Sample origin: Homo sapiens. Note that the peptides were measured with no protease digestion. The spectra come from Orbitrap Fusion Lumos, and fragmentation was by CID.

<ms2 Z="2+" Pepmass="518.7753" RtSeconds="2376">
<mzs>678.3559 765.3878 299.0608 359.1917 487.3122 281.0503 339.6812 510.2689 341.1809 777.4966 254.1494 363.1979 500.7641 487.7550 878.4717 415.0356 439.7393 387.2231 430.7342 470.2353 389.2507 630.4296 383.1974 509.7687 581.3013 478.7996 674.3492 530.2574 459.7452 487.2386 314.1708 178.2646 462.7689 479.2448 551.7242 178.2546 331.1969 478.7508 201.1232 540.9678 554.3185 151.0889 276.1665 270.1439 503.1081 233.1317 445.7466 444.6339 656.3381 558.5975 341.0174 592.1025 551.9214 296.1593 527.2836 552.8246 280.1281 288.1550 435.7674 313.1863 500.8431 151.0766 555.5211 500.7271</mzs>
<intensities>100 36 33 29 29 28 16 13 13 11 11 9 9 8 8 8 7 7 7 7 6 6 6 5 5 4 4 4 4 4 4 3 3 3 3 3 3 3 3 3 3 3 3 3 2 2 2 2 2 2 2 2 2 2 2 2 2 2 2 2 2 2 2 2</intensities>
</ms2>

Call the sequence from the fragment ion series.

The precursor at m/z 518.7753 with charge 2+ has a neutral mass of 1035.536 Da.

y series, C-terminal residue first, counted from water plus a proton (19.018):
y2 276.1665: +257.1487 = maybe E + K, or R + T; order not shown
y3 363.1979: +87.0314 = S
y4 510.2689: +147.0710 = F
y5 581.3013: +71.0324 = A
y6 678.3559: +97.0546 = P
y7 765.3878: +87.0319 = S
y8 878.4717: +113.0839 = L/I
Whole peptide (MH+) minus the last y ion: 158.07 = maybe A + S, or G + T; order not shown

The b ladder begins at 1.007 (a proton) and is read from the N-terminus:
b ion 359.1917: +358.1844 = unidentified residues
b ion 527.2836: +168.0919 = maybe A + P; order not shown
b ion 674.3492: +147.0656 = F
Last b ion to MH+ minus water: 344.18 = unidentified residues

From these steps alone: [158.07]LSPAFS[257.1487]. Leu and Ile weigh the same, so both are written L.

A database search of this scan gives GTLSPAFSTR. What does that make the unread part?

The gap of 158.07 is GT, calculated 158.069.
The gap of 257.1487 is TR, calculated 257.149.
Calculated mass 1035.535 Da; observed 1035.536 Da.

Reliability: 99%
Assignments: 201.1232 = internal LS | 254.1494 = b3-H2O+ | 276.1665 = y2+ | 331.1969 = a4+ | 339.6812 = y6++ | 341.1809 = b4-H2O+ | 359.1917 = b4+ | 363.1979 = y3+ | 383.1974 = y7++ | 430.7342 = y8-H2O++ | 439.7393 = y8++ | 509.7687 = precursor-H2O++ | 510.2689 = y4+ | 527.2836 = b6+ | 581.3013 = y5+ | 656.3381 = b7-H2O+ | 674.3492 = b7+ | 678.3559 = y6+ | 765.3878 = y7+ | 878.4717 = y8+